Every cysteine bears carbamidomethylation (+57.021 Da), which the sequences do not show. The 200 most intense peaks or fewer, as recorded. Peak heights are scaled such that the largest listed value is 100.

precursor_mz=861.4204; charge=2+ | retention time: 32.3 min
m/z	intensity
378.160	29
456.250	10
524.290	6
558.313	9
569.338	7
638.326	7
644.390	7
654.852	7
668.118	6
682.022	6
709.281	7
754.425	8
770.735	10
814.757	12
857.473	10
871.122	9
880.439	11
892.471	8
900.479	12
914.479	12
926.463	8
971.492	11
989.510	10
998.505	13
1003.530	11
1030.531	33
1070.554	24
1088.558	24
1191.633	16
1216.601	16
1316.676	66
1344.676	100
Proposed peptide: DALRLPSFMGQQPFD
Certainty: strong, 90%
Modifications: none; Calculated mass: 1720.8243 Da; Precursor mass error: +1.1 ppm; Cleavages seen: 6 of 14; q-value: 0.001; Order taken from the database: D1-R4, P6-F8, M9-G10, P13-D15
Labelled peaks: 378.160 y3; 456.250 b4; 569.338 b5; 900.479 b8; 1070.554 b10-H2O; 1088.558 b10; 1216.601 b11; 1344.676 b12

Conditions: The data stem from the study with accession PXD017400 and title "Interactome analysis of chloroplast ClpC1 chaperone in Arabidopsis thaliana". Sample species: Arabidopsis thaliana. Conditions of this sample: material: rosette leaf, StrepTactin affinity eluate. Digestion of the proteins employed trypsin. Mass spectrometer: Q Exactive.